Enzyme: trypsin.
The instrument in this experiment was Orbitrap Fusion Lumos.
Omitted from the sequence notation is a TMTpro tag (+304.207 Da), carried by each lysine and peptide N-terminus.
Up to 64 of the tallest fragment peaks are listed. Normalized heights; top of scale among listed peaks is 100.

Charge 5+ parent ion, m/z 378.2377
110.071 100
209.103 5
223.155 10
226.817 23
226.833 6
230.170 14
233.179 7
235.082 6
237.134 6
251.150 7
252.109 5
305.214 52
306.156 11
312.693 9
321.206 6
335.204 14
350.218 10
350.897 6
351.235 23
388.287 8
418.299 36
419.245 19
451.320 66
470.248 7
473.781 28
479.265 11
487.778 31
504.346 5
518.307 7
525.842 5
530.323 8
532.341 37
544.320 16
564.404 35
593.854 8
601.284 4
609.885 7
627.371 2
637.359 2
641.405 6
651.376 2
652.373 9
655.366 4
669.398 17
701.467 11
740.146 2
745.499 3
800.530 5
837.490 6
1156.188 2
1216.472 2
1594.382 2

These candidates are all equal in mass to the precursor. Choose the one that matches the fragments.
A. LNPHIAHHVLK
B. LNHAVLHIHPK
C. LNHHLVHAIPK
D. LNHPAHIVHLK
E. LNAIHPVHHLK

LNHPAHIVHLK, candidate D. Match counts for b and y ions: 6 for A, 7 for B, 6 for C, 17 for D and 7 for E.

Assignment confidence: 0.99
Fragment assignments: 110.07 = imm. H; 209.10 = internal AH; 223.16 = internal HI-CO; 237.13 = internal VH; 251.15 = internal HI; 252.11 = internal NH; 305.21 = whole tag; 306.16 = internal HPA; 335.20 = b3²⁺; 350.22 = internal HIV; 350.90 = y6³⁺; 351.24 = y3²⁺; 418.30 = b1; 419.25 = b5²⁺; 451.32 = y1; 479.27 = b6-NH3²⁺; 487.78 = b6²⁺; 504.35 = a2; 518.31 = internal PAHIV; 525.84 = y6²⁺; 532.34 = b2; 544.32 = b7²⁺; 564.40 = y2; 593.85 = b8²⁺; 609.89 = y8²⁺; 641.41 = a3; 652.37 = b3-NH3; 655.37 = internal PAHIVH; 669.40 = b3; 701.47 = y3; 800.53 = y4; 837.49 = b5